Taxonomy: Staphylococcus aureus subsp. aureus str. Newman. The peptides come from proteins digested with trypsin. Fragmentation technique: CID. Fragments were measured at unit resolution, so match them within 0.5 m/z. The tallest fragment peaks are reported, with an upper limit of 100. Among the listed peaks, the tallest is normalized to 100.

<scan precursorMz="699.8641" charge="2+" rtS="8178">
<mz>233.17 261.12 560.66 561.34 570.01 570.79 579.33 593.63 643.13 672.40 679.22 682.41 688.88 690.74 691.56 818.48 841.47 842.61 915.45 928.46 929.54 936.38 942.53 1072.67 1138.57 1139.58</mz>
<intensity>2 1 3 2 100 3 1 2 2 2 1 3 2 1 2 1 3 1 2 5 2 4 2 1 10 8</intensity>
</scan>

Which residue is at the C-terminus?
K (lysine).

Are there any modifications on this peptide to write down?
Yep: a heavy SILAC label on K11.

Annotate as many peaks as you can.
y4 (579.33) | y6 (841.47) | y7 (928.46) | y9 (1138.57) | y9 2+ (570.01) | y4-H2O (561.34) | a2 (233.17) | y6 iso1 (842.61) | y7 iso1 (929.54) | y9 iso1 (1139.58)

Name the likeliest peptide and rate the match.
{"LFPLSFDNYFK(+8.01)": "99%"}

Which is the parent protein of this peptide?
Putative formate dehydrogenase SAV2309 (SAV2309, Q931G2), residues 804 to 814.

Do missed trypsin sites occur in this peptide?
None.

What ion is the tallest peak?
The peak at m/z 570.01 comes from y9 2+, that is, the last 9 residues (PLSFDNYFK), charge 2+.